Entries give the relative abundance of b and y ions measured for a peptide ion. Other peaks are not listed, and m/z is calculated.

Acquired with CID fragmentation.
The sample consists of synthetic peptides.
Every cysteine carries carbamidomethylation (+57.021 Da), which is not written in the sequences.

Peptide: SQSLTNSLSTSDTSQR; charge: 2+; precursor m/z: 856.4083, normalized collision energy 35
-----
	303.130 | 0.05 (b3)
	303.178 | 0.05 (y2)
	390.210 | 0.09 (y3)
	416.214 | 0.03 (b4)
	441.202 | 0.01 (y8++)
	491.257 | 0.16 (y4)
	517.262 | 0.04 (b5)
	541.260 | 0.01 (y10++)
	598.281 | 0.04 (y11++)
	606.284 | 0.19 (y5)
	631.305 | 0.04 (b6)
	648.805 | 0.02 (y12++)
	693.316 | 0.31 (y6)
	705.347 | 0.01 (y13++)
	718.337 | 0.07 (b7)
	748.863 | 0.11 (y14++)
	794.364 | 0.36 (y7)
	831.421 | 0.17 (b8)
	881.396 | 1.00 (y8)
	918.453 | 0.06 (b9)
	994.480 | 0.25 (y9)
	1019.500 | 0.04 (b10)
	1081.512 | 0.27 (y10)
	1106.532 | 0.02 (b11)
	1195.555 | 0.23 (y11)
	1221.559 | 0.07 (b12)
	1296.603 | 0.27 (y12)
	1322.607 | 0.04 (b13)
	1409.639 | 0.07 (b14)
	1409.687 | 0.07 (y13)
	1496.719 | 0.09 (y14)
	1537.698 | 0.02 (b15)
-----

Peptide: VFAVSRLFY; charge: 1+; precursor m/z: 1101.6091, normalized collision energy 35
-----
	318.181 | 0.05 (b3)
	329.150 | 0.01 (y2)
	417.250 | 0.07 (b4)
	442.234 | 0.02 (y3)
	504.282 | 0.03 (b5)
	598.335 | 0.08 (y4)
	660.383 | 0.77 (b6)
	685.367 | 0.15 (y5)
	773.467 | 0.32 (b7)
	784.435 | 0.07 (y6)
	855.472 | 0.10 (y7)
	920.535 | 1.00 (b8)
	1002.541 | 0.04 (y8)
-----

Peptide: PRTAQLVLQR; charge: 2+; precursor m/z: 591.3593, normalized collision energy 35
-----
	175.119 | 0.21 (y1)
	254.161 | 0.25 (b2)
	303.178 | 0.11 (y2)
	334.198 | 0.05 (b6++)
	355.209 | 0.07 (b3)
	383.732 | 0.09 (b7++)
	414.259 | 0.02 (y7++)
	416.262 | 0.26 (y3)
	426.246 | 0.13 (b4)
	440.274 | 0.07 (b8++)
	464.782 | 0.03 (y8++)
	504.303 | 0.07 (b9++)
	515.330 | 0.18 (y4)
	542.833 | 0.20 (y9++)
	554.305 | 0.21 (b5)
	628.414 | 0.23 (y5)
	667.389 | 0.28 (b6)
	756.473 | 0.17 (y6)
	766.457 | 0.73 (b7)
	827.510 | 0.38 (y7)
	879.541 | 0.43 (b8)
	928.557 | 1.00 (y8)
	1007.600 | 0.64 (b9)
	1084.659 | 0.01 (y9)
-----

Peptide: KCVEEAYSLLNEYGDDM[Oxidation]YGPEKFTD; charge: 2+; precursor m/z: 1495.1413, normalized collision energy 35
-----
	510.256 | 0.13 (y4)
	517.244 | 0.04 (b4)
	639.298 | 0.01 (y5)
	646.286 | 0.14 (b5)
	717.324 | 0.18 (b6)
	736.351 | 0.17 (y6)
	777.309 | 0.01 (y13++)
	793.373 | 0.35 (y7)
	800.372 | 0.01 (b13++)
	880.387 | 0.54 (b7)
	886.396 | 0.01 (b15++)
	955.393 | 0.03 (y16++)
	956.436 | 0.14 (y8)
	967.419 | 0.26 (b8)
	1017.427 | 0.03 (b17++)
	1080.503 | 0.53 (b9)
	1103.471 | 0.95 (y9)
	1127.469 | 0.01 (b19++)
	1172.502 | 0.04 (y20++)
	1193.587 | 1.00 (b10)
	1218.498 | 0.79 (y10)
	1301.544 | 0.12 (y22++)
	1304.565 | 0.07 (b22++)
	1307.630 | 0.38 (b11)
	1333.525 | 0.21 (y11)
	1351.078 | 0.02 (y23++)
	1378.099 | 0.40 (b23++)
	1390.547 | 0.72 (y12)
	1428.623 | 0.41 (b24++)
	1431.094 | 0.06 (y24++)
	1436.673 | 0.55 (b12)
-----

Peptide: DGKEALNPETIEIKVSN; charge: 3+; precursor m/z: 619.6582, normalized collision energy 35
-----
	173.056 | 0.01 (b2)
	220.093 | 0.02 (y2)
	224.132 | 0.01 (y4++)
	251.119 | 0.01 (b5++)
	301.151 | 0.01 (b3)
	307.661 | 0.01 (b6++)
	319.161 | 0.02 (y3)
	345.195 | 0.01 (y6++)
	364.682 | 0.01 (b7++)
	401.737 | 0.04 (y7++)
	413.209 | 0.03 (b8++)
	430.193 | 0.05 (b4)
	447.256 | 0.20 (y4)
	452.261 | 0.07 (y8++)
	477.730 | 0.10 (b9++)
	501.230 | 0.03 (b5)
	528.254 | 0.20 (b10++)
	560.340 | 0.29 (y5)
	565.309 | 0.25 (y10++)
	584.796 | 0.17 (b11++)
	614.314 | 0.01 (b6)
	622.330 | 0.01 (y11++)
	649.317 | 0.40 (b12++)
	689.383 | 0.35 (y6)
	705.859 | 0.31 (b13++)
	714.391 | 0.02 (y13++)
	728.357 | 0.30 (b7)
	769.907 | 0.22 (b14++)
	802.467 | 0.10 (y7)
	819.441 | 0.42 (b15++)
	825.410 | 0.01 (b8)
	862.957 | 1.00 (b16++)
	871.470 | 0.01 (y16++)
	903.515 | 0.12 (y8)
	954.453 | 0.06 (b9)
	1032.557 | 0.01 (y9)
	1055.500 | 0.05 (b10)
	1129.610 | 0.01 (y10)
	1168.584 | 0.01 (b11)
	1243.653 | 0.01 (y11)
	1297.627 | 0.01 (b12)
	1410.711 | 0.01 (b13)
	1538.806 | 0.01 (b14)
-----

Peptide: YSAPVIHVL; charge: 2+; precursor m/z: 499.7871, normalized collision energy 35
-----
	231.170 | 0.02 (y2)
	241.160 | 0.01 (y4++)
	251.103 | 0.20 (b2)
	290.694 | 0.01 (y5++)
	322.140 | 0.06 (b3)
	339.221 | 0.19 (y6++)
	368.229 | 0.12 (y3)
	374.739 | 0.38 (y7++)
	384.706 | 0.03 (b7++)
	418.255 | 0.01 (y8++)
	419.193 | 0.01 (b4)
	434.240 | 0.21 (b8++)
	481.313 | 0.07 (y4)
	518.261 | 0.02 (b5)
	580.382 | 0.05 (y5)
	631.345 | 0.03 (b6)
	677.434 | 1.00 (y6)
	748.472 | 0.52 (y7)
	768.404 | 0.03 (b7)
	835.504 | 0.10 (y8)
	867.472 | 0.04 (b8)
-----

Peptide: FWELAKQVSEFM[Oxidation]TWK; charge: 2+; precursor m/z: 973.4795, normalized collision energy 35
-----
	333.192 | 0.08 (y2)
	334.155 | 0.33 (b2)
	434.240 | 0.09 (y3)
	452.240 | 0.05 (b7++)
	463.198 | 0.33 (b3)
	501.774 | 0.01 (b8++)
	522.247 | 0.06 (y8++)
	545.290 | 0.03 (b9++)
	576.282 | 0.15 (b4)
	581.275 | 0.13 (y4)
	586.276 | 0.09 (y9++)
	647.319 | 0.34 (b5)
	650.324 | 0.05 (y10++)
	683.346 | 0.01 (b11++)
	728.344 | 0.37 (y5)
	742.384 | 0.11 (y12++)
	775.414 | 0.29 (b6)
	807.387 | 0.32 (b13++)
	857.386 | 0.29 (y6)
	899.945 | 0.09 (y14++)
	900.427 | 0.15 (b14++)
	903.472 | 0.42 (b7)
	944.418 | 1.00 (y7)
	1002.541 | 0.48 (b8)
	1043.487 | 0.60 (y8)
	1089.573 | 0.19 (b9)
	1171.545 | 0.71 (y9)
	1218.615 | 0.25 (b10)
	1299.640 | 0.58 (y10)
	1365.684 | 0.11 (b11)
	1370.677 | 0.39 (y11)
	1483.761 | 0.15 (y12)
	1512.719 | 0.07 (b12)
	1612.804 | 0.08 (y13)
	1613.767 | 0.12 (b13)
	1798.883 | 0.01 (y14)
	1799.846 | 0.02 (b14)
-----